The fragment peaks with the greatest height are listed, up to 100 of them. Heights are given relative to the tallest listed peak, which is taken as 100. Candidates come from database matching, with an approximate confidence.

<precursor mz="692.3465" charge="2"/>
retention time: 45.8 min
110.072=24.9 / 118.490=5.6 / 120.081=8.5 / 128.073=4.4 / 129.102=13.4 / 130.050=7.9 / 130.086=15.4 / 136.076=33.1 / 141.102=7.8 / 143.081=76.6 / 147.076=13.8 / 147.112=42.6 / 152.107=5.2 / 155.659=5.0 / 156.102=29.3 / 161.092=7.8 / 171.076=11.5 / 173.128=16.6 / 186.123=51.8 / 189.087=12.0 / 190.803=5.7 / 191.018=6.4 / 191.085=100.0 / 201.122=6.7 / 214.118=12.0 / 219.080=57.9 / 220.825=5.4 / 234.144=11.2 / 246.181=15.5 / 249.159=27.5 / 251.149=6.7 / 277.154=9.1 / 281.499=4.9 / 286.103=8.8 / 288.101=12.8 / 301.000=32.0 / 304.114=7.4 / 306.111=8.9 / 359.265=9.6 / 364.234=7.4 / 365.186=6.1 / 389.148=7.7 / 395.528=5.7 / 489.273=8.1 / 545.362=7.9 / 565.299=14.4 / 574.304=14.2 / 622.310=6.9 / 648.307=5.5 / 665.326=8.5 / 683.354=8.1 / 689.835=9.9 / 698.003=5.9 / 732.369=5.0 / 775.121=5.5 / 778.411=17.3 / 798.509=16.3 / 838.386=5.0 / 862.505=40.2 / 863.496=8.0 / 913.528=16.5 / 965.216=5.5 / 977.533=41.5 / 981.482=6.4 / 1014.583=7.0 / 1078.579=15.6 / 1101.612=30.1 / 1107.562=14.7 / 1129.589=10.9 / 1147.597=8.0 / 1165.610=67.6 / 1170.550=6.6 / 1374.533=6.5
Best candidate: SMSTDGLM[Oxidation]K[Carboxymethyl]LVK
Probability: 0.75
Explained peaks:
191.085,a_2
1165.610,y_10
219.080,b_2
147.112,y_1
977.533,y_8
862.505,y_7
1101.612,y_10-CH4SO
913.528,y_8-CH4SO
798.509,y_7-CH4SO
1078.579,y_9
246.181,y_2
130.086,y_1-NH3
574.304,y_10-H2O^2
129.102,y_1-H2O
288.101,b_3-H2O
189.087,internal ST
171.076,internal ST-H2O
359.265,y_3
306.111,b_3
286.103,internal STD-H2O
489.273,y_8^2
1147.597,y_10-H2O
545.362,y_4
161.092,internal ST-CO
389.148,b_4-H2O
304.114,internal STD
1014.583,y_9-CH4SO

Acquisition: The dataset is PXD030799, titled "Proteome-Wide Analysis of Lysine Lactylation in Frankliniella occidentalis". Sample origin: Frankliniella sp. BIOUG14947-G11. Experimental condition: material: whole insect; extract: anti-lactyllysine immunoaffinity enrichment. Enzyme used for proteolysis: trypsin. Acquisition: HCD on Q Exactive HF.